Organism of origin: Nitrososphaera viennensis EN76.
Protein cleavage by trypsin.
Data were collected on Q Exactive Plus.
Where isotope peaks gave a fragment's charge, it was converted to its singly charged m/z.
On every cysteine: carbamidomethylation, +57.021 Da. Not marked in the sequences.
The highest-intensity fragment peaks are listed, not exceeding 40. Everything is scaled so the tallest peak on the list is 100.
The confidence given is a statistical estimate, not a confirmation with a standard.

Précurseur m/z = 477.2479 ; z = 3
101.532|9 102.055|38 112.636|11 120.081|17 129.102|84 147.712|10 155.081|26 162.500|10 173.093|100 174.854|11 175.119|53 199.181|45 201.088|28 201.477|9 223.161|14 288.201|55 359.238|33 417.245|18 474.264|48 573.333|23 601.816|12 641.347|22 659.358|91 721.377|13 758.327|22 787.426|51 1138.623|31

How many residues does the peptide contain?
13 residues.

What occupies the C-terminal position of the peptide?
Arginine, symbol R.

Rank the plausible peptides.
AEDQAKDVVDALR
ID confidence: 0.99
Could also be: none close

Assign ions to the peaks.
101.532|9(?) 102.055|38(Imm-E) 112.636|11(?) 120.081|17(?) 129.102|84(?) 147.712|10(?) 155.081|26(?) 162.500|10(?) 173.093|100(a2+) 174.854|11(?) 175.119|53(y1+) 199.181|45(?) 201.088|28(b2+) 201.477|9(?) 223.161|14(?) 288.201|55(y2+) 359.238|33(y3+) 417.245|18(?) 474.264|48(y4+) 573.333|23(y5+) 601.816|12(?) 641.347|22(?) 659.358|91(?) 721.377|13(?) 758.327|22(b7+) 787.426|51(y7+) 1138.623|31(?)

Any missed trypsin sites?
After K6; 1 in total.

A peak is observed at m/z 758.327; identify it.
Peak m/z 758.327 -> b7+: the first 7 residues (AEDQAKD), charge 1+.